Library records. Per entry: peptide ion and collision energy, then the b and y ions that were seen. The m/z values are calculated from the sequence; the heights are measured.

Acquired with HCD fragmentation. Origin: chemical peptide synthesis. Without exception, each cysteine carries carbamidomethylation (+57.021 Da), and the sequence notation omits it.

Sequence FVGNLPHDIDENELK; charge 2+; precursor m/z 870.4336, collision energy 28
147.113, 9% = y1
247.144, 9% = b2
260.197, 17% = y2
304.166, 4% = b3
418.208, 17% = b4
531.293, 17% = b5
556.765, 4% = y9 2+
605.291, 26% = y10 2+
632.325, 13% = y5
740.839, 4% = b13 2+
747.352, 39% = y6
765.404, 4% = b7
796.899, 13% = y14 2+
860.436, 4% = y7
975.463, 9% = y8
1112.522, 9% = y9
1209.575, 100% = y10
1322.659, 4% = y11
1480.670, 9% = b13

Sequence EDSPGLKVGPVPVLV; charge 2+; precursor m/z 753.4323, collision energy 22
231.170, 37% = y2
245.077, 2% = b2
332.109, 11% = b3
427.292, 100% = y4
429.162, 2% = b4
587.882, 36% = y12 2+
588.817, 18% = b12 2+
599.267, 11% = b6
623.413, 4% = y6
631.398, 12% = y13 2+
638.351, 76% = b13 2+
680.434, 8% = y7
694.893, 83% = b14 2+
727.362, 3% = b7
779.503, 5% = y8
826.430, 7% = b8
883.452, 4% = b9
907.598, 10% = y9
1079.573, 78% = b11
1174.756, 8% = y12
1275.694, 26% = b13

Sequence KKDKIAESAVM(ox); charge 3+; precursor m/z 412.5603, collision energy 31
129.102, 15% = b2 2+
166.053, 100% = y1
257.197, 2% = b2
265.122, 7% = y2
307.205, 5% = b5 2+
342.724, 3% = b6 2+
372.224, 5% = b3
407.245, 4% = b7 2+
450.761, 6% = b8 2+
486.280, 46% = b9 2+
500.319, 5% = b4
535.814, 16% = b10 2+
613.403, 3% = b5
684.440, 4% = b6
813.483, 5% = b7
900.515, 1% = b8
971.552, 12% = b9

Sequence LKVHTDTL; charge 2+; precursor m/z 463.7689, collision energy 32
132.102, 100% = y1
233.150, 89% = y2
242.186, 40% = b2
347.698, 68% = b6 2+
398.222, 46% = b7 2+
407.227, 47% = y7 2+
478.314, 32% = b4
586.283, 62% = y5
685.352, 74% = y6
694.388, 85% = b6
813.446, 84% = y7

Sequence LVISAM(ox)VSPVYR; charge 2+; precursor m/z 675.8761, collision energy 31
175.119, 11% = y1
213.160, 100% = b2
326.244, 9% = b3
338.182, 6% = y2
413.276, 5% = b4
434.223, 12% = y7 2+
437.251, 2% = y3
469.742, 10% = y8 2+
484.313, 2% = b5
513.258, 7% = y9 2+
534.303, 39% = y4
569.800, 16% = y10 2+
621.336, 79% = y5
631.348, 4% = b6
720.404, 51% = y6
867.439, 36% = y7
938.476, 30% = y8
1025.508, 81% = y9
1138.593, 34% = y10
1237.661, 1% = y11

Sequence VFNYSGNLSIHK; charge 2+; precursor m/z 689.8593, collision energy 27
147.113, 14% = y1
247.144, 44% = b2
284.172, 26% = y2
361.187, 50% = b3
397.256, 6% = y3
484.288, 15% = y4
509.769, 7% = y9 2+
524.250, 10% = b4
566.791, 48% = y10 2+
597.372, 5% = y5
611.282, 3% = b5
640.325, 43% = y11 2+
711.415, 5% = y6
768.436, 38% = y7
855.468, 100% = y8
895.431, 3% = b8
1018.532, 55% = y9
1132.575, 79% = y10
1232.606, 6% = b11
1279.643, 5% = y11

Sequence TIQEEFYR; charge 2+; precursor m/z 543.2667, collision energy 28
175.119, 7% = y1
215.139, 20% = b2
338.182, 12% = y2
343.198, 5% = b3
436.201, 4% = y6 2+
485.251, 12% = y3
492.743, 3% = y7 2+
614.293, 15% = y4
743.336, 37% = y5
871.394, 100% = y6
984.479, 2% = y7

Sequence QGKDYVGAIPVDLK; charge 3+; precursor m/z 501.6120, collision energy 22
260.197, 9% = y2
286.176, 23% = y5 2+
342.718, 5% = y6 2+
346.174, 4% = b6 2+
410.203, 25% = b8 2+
466.745, 9% = b9 2+
571.345, 100% = y5
592.273, 2% = b5
622.320, 2% = b12 2+
684.429, 7% = y6
691.341, 6% = b6
748.362, 2% = b7
755.466, 4% = y7
812.488, 19% = y8
819.400, 29% = b8
932.484, 7% = b9

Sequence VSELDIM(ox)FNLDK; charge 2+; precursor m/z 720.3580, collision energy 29
147.113, 38% = y1
187.108, 43% = b2
262.140, 25% = y2
316.150, 34% = b3
375.224, 15% = y3
429.234, 11% = b4
448.731, 3% = y7 2+
489.267, 20% = y4
544.261, 18% = b5
562.786, 15% = y9 2+
627.308, 3% = y10 2+
636.335, 36% = y5
657.345, 5% = b6
670.824, 11% = y11 2+
783.371, 59% = y6
804.381, 4% = b7
896.455, 46% = y7
1011.482, 100% = y8
1124.566, 66% = y9
1253.608, 32% = y10
1340.640, 31% = y11

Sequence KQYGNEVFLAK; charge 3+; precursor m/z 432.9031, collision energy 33
147.113, 54% = y1
218.150, 96% = y2
239.126, 1% = b4 2+
239.655, 3% = y4 2+
257.161, 11% = b2
331.234, 45% = y3
360.669, 2% = b6 2+
420.224, 14% = b3
477.246, 9% = b4
478.302, 100% = y4
577.371, 19% = y5
591.289, 23% = b5
706.413, 3% = y6
720.331, 34% = b6
819.400, 3% = b7